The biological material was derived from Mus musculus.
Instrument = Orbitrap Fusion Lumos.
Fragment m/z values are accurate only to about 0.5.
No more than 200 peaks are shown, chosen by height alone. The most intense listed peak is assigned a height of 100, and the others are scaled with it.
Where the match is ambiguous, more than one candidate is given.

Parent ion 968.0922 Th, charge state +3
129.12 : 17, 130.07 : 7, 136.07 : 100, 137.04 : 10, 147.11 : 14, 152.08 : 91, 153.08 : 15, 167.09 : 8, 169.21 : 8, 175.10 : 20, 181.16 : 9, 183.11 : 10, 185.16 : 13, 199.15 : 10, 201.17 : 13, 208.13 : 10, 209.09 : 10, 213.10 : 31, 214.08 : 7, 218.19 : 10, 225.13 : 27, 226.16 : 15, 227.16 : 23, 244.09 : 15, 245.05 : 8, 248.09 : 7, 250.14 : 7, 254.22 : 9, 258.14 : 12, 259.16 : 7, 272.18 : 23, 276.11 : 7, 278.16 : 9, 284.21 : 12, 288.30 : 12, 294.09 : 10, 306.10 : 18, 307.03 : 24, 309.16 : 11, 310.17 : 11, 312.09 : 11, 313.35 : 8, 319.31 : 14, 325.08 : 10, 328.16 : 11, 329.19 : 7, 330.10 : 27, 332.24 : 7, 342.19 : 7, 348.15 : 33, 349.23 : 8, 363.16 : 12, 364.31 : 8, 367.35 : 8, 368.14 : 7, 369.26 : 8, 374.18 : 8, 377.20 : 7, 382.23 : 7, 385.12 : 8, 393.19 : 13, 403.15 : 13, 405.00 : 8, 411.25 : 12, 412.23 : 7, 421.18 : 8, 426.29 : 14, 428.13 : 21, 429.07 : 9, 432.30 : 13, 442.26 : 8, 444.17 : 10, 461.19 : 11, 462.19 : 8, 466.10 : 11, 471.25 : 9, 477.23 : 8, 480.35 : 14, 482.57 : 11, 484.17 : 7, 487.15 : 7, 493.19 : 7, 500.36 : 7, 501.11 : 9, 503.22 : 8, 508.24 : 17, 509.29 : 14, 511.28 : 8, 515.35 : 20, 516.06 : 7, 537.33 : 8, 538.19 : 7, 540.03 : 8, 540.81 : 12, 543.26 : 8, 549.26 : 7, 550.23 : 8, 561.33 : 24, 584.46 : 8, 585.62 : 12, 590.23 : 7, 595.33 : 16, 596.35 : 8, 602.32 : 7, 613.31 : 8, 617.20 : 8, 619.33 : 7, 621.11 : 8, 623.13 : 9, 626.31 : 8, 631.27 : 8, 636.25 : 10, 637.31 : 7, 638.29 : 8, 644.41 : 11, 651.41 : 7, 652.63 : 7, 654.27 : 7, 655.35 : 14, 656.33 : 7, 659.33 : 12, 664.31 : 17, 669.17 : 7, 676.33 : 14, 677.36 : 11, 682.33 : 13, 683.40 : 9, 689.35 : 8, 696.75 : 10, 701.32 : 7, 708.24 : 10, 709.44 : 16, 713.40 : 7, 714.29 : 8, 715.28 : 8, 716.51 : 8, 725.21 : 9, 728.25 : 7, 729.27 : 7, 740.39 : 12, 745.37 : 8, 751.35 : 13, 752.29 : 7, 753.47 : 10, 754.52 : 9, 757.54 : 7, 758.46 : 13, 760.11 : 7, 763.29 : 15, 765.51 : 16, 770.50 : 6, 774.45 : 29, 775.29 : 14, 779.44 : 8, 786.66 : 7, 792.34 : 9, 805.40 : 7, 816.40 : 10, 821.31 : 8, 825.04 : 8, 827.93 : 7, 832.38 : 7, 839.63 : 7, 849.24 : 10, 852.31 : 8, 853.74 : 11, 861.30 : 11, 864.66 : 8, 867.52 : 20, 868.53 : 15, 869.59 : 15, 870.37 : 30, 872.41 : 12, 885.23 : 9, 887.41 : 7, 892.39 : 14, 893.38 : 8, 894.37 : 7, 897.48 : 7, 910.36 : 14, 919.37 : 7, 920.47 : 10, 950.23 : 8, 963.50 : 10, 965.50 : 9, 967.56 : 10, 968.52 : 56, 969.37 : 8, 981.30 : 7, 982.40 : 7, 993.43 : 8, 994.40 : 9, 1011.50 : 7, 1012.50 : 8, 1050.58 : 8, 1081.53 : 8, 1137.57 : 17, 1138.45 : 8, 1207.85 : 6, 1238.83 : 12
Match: SALVHSSVETYT[Phospho]PPDTSSASEDEGSLR
Estimated confidence: fair
Other contenders: SALVHSSVET[Phospho]YTPPDTSSASEDEGSLR (speculative)
Protein match: Disco-interacting protein 2 homolog A (Dip2a, Q8BWT5); Protein positions: 81-107; Protein's organism: Mus musculus; Neutral mass: 2901.255 Da
Peaks accounted for for the leading candidate:
136.07  immonium Y
175.10  y1
272.18  b3
288.30  y2
432.30  y4
508.24  b5
543.26  y5-H2O
561.33  y5
595.33  b6
596.35  b6 M+1
659.33  y6-NH3
664.31  b7-H2O
676.33  y6
682.33  b7
774.45  y15^2
805.40  y7
892.39  y8
893.38  y8 M+1
963.50  y9
1011.50  b10
1012.50  y19-H3PO4^2
1050.58  y10
1137.57  y11
1138.45  y11 M+1